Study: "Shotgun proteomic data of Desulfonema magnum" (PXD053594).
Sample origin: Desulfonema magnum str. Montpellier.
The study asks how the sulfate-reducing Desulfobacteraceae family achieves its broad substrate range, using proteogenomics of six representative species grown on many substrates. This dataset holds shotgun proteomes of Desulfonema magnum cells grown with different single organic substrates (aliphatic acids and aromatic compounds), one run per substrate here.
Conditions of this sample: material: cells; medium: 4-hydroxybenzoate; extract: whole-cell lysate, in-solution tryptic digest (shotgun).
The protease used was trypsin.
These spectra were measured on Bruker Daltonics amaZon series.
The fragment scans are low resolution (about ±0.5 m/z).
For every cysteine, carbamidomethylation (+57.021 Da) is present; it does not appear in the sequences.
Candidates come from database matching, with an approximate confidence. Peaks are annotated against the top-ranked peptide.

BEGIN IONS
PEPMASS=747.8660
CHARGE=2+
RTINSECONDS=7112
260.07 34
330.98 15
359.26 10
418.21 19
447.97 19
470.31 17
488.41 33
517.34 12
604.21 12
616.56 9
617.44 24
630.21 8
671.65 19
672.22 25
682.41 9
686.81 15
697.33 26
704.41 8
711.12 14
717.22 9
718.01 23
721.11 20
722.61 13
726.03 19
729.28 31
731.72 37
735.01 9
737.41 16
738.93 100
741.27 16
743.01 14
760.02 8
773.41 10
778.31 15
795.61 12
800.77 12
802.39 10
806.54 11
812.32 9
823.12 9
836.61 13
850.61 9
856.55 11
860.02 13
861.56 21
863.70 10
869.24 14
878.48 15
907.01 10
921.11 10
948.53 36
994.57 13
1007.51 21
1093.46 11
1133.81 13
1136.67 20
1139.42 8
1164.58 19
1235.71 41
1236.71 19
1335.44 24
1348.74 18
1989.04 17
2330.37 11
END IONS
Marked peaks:
359.26	y3
488.41	y4
617.44	y5
861.56	y7
948.53	y8
1164.58	y10
1235.71	y11
260.07	b2
418.21	b4
878.48	b8
1007.51	b9
1136.67	b10
1348.74	b12
470.31	y4-H2O
729.28	b7-H2O
738.93	parent-H2O^2
1236.71	y11 M+1
Interpretation: VCASESLMEEVLK
How sure: high, 99%
Competing matches: nothing close
PTMs: only the fixed ones
Elemental formula: C62H107N15O23S2
Theoretical neutral mass: 1493.7106 Da
Species: Desulfonema magnum